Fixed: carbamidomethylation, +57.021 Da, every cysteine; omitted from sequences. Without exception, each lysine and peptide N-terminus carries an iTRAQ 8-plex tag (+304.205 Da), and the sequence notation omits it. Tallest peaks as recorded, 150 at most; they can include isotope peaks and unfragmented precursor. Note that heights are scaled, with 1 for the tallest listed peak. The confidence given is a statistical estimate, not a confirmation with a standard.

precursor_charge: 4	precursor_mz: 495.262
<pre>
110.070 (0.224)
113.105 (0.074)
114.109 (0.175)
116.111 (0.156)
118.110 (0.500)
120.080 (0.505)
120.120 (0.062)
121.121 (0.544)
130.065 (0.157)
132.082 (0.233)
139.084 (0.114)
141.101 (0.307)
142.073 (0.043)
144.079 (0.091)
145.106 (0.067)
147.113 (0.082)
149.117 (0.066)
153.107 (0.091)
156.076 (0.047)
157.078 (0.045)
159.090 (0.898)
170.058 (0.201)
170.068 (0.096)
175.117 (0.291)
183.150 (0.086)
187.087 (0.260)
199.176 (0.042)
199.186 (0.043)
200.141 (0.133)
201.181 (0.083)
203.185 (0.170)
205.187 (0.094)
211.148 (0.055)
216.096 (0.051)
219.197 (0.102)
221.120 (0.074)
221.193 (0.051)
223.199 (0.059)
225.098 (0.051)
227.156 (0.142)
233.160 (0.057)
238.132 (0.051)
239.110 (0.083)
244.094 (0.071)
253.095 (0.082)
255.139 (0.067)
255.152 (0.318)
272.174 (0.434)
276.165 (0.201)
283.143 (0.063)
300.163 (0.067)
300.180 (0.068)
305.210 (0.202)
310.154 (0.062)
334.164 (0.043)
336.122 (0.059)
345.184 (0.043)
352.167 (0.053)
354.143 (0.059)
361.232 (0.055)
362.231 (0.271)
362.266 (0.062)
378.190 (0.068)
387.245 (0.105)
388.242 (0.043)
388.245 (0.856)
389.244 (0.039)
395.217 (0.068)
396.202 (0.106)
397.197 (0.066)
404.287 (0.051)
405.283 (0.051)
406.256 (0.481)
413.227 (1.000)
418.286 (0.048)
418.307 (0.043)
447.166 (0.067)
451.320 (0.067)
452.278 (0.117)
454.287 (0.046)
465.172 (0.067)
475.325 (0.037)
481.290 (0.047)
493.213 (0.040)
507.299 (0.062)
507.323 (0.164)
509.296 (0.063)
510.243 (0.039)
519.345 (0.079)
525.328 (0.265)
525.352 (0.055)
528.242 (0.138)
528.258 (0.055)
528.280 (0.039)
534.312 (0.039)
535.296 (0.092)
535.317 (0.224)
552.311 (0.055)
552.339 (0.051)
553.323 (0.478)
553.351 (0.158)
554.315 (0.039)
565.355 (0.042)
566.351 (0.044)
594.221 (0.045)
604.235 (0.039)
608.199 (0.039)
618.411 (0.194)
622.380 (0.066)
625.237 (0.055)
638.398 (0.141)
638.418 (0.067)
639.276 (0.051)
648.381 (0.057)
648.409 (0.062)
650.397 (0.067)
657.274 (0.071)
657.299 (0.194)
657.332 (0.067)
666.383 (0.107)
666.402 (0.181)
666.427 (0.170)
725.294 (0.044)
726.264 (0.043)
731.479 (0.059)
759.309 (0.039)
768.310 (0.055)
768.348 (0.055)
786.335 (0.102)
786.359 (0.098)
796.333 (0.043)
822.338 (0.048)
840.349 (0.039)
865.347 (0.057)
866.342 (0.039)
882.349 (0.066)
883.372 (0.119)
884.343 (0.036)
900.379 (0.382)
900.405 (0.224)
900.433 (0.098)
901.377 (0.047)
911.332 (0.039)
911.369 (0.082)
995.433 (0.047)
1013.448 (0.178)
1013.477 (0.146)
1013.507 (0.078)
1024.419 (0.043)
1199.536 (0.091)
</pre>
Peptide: TFLIWINEEDHTR (99%)
Modifications: only the fixed ones | Chemical formula: C83[13C]7H136N23[15N]O26 | Share of listed intensity explained: 40% | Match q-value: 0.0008 | Protein match: Creatine kinase S-type, mitochondrial (CKMT2, A0ABI7Z3B1) | Species: Felis catus | Observed mass: 1977.019 Da | Order not shown by the fragments: none
Peak labels:
m/z 110.070: imm. H
m/z 113.105: tag reporter
m/z 114.109: tag reporter
m/z 116.111: tag reporter
m/z 118.110: tag reporter
m/z 120.120: tag reporter
m/z 121.121: tag reporter
m/z 159.090: imm. W
m/z 175.117: y1
m/z 276.165: y2
m/z 305.210: intact tag
m/z 395.217: y3-H2O
m/z 396.202: y3-NH3
m/z 406.256: b1
m/z 413.227: y3
m/z 510.243: y4-H2O
m/z 525.328: a2
m/z 528.258: y4
m/z 535.317: b2-H2O
m/z 553.323: b2
m/z 638.418: a3
m/z 639.276: y5-H2O
m/z 648.409: b3-H2O
m/z 657.299: y5
m/z 666.402: b3
m/z 768.310: y6-H2O
m/z 786.335: y6
m/z 882.349: y7-H2O
m/z 900.379: y7
m/z 901.377: y7 iso1
m/z 995.433: y8-H2O
m/z 1013.477: y8
m/z 1199.536: y9

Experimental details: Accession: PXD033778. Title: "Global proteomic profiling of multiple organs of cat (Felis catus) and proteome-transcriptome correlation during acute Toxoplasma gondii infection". The sample is from Felis catus. Experimental condition: time: 7 days post-infection. The digest was prepared with trypsin. Spectra were acquired on TripleTOF 5600.